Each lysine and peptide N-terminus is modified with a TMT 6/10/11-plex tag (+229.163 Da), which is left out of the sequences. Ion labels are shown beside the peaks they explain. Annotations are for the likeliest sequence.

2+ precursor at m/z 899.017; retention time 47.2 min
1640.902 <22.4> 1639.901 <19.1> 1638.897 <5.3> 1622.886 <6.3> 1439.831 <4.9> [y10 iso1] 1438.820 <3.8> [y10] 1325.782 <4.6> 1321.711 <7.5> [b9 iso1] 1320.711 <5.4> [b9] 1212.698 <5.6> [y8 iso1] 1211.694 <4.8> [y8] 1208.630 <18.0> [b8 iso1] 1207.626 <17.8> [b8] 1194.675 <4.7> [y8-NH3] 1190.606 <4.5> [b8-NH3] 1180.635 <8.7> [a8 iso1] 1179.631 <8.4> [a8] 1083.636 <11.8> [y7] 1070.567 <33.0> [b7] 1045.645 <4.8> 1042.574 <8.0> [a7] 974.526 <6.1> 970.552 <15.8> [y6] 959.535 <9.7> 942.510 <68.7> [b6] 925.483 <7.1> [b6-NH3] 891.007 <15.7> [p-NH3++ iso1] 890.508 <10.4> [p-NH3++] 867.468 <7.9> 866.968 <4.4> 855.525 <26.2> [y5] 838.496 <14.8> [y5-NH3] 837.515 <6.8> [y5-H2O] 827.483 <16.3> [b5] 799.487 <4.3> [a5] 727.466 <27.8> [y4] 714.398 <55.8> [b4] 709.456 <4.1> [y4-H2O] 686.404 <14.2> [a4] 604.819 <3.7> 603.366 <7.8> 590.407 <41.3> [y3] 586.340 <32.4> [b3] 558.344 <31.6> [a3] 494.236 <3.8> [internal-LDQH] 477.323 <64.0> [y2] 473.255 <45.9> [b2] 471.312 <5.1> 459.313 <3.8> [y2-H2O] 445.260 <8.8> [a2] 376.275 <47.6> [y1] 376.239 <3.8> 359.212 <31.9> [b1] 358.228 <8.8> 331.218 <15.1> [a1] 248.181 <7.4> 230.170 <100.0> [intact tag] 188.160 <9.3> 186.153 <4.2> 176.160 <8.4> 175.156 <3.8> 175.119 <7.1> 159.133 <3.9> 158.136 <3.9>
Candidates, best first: {"ENLQLDQHLTK": "99%"}
Mods: only the fixed ones
Explained intensity: 84%
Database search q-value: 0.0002
Observed mass: 1796.019 Da
Order not shown by the fragments: none

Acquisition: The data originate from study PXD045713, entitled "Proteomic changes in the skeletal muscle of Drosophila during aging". Organism: Drosophila melanogaster. Recorded for this sample: run type: fraction series; strain: w1118; material: thorax (skeletal muscle), male; mixed conditions: age 1 week and 8 weeks; fraction: 15. Enzyme: trypsin. MS2 spectra: HCD, acquired on Orbitrap Fusion.